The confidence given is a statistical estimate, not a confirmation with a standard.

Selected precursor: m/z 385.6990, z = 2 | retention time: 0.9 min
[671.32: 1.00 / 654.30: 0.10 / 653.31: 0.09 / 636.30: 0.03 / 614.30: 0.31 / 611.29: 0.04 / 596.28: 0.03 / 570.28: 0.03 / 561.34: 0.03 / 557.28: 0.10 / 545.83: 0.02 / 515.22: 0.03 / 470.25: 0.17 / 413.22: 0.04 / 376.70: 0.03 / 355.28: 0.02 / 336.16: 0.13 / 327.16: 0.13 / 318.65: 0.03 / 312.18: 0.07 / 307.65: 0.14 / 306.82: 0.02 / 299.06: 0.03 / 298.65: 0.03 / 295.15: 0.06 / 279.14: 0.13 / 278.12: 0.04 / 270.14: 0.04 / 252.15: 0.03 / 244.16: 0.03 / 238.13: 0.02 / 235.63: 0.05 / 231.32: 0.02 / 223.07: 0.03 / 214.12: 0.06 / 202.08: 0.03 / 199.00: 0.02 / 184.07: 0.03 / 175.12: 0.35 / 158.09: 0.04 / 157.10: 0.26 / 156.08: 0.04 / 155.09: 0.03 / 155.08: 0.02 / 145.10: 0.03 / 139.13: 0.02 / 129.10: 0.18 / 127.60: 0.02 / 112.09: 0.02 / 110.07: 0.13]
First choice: VGGSGTHR
Confidence: confident
Mods: none
Calculated monoisotopic mass: 769.3831 Da
Precursor mass error: +0.5 ppm
Order not shown by the fragments: none
Ions assigned: 110.07 = Imm-H | 112.09 = Imm-R-NH3 | 129.10 = a2 | 157.10 = b2 | 158.09 = y1-NH3 | 175.12 = y1 | 184.07 = int(GGS-H2O) | 202.08 = int(GGS) | 214.12 = b3 | 235.63 = y4²⁺ | 270.14 = y5-H2O²⁺ | 279.14 = y5²⁺ | 295.15 = y2-NH3 | 307.65 = y6²⁺ | 312.18 = y2 | 327.16 = y7-H2O²⁺ | 336.16 = y7²⁺ | 376.70 = precursor-H2O²⁺ | 413.22 = y3 | 470.25 = y4 | 557.28 = y5 | 596.28 = b7 | 614.30 = y6 | 653.31 = y7-H2O | 654.30 = y7-NH3 | 671.32 = y7

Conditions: Enzymatic digestion was performed using trypsin. The fragmentation method was HCD, and the measurements were made on Q Exactive.